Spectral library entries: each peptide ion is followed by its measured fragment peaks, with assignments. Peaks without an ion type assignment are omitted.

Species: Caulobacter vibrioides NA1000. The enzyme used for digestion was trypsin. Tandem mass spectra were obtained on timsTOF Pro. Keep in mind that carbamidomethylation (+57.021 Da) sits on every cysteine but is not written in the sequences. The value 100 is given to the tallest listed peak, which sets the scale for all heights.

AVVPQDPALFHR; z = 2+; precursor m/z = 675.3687
```text
341.148 : 8 = internal PQD
459.246 : 2 = y3
483.244 : 1 = y8-H2O^2+
492.259 : 5 = y8^2+
509.237 : 2 = internal PQDPA
532.267 : 1 = y9-NH3^2+
572.335 : 2 = y4
622.316 : 1 = internal PQDPAL
631.341 : 1 = y11-NH3^2+
643.372 : 5 = y5
740.420 : 31 = y6
855.449 : 9 = y7
966.469 : 1 = y8-NH3
983.503 : 4 = y8
1080.559 : 100 = y9
1179.629 : 15 = y10
```
How sure: 99%

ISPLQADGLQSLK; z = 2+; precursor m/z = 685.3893
```text
280.166 : 2 = b3-H2O
339.201 : 13 = internal PLQ
347.231 : 3 = y3
426.234 : 2 = internal SPLQ
475.286 : 7 = y4
480.264 : 4 = y9^2+
525.268 : 4 = internal PLQAD
539.320 : 2 = b5
576.818 : 5 = y11-NH3^2+
628.844 : 6 = y12^2+
629.348 : 7 = y12^2+ M+1
645.396 : 8 = y6
760.413 : 11 = y7
831.458 : 25 = y8
895.500 : 2 = b9
959.513 : 18 = y9
1072.598 : 14 = y10
1169.656 : 100 = y11
```
How sure: 99%

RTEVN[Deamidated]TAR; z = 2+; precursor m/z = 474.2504
```text
330.178 : 6 = y3-NH3
347.201 : 100 = y3
387.196 : 29 = b3
465.242 : 11 = precursor-H2O^2+
465.736 : 9 = precursor-NH3^2+
561.297 : 8 = y5
601.292 : 28 = b5
685.317 : 6 = b6-NH3
690.337 : 6 = y6
791.382 : 9 = y7
```
How sure: 95%

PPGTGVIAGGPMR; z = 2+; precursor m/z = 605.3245
```text
313.150 : 1 = internal PGTG
412.221 : 2 = internal PGTGV
509.273 : 1 = b6
517.256 : 3 = y5
588.294 : 5 = y6
701.378 : 6 = y7
800.446 : 1 = y8
807.438 : 1 = b10
857.468 : 3 = y9
958.518 : 2 = y10
1015.539 : 5 = y11
1094.583 : 3 = y12-H2O
1112.593 : 21 = y12
1209.646 : 100 = precursor
```
How sure: 99%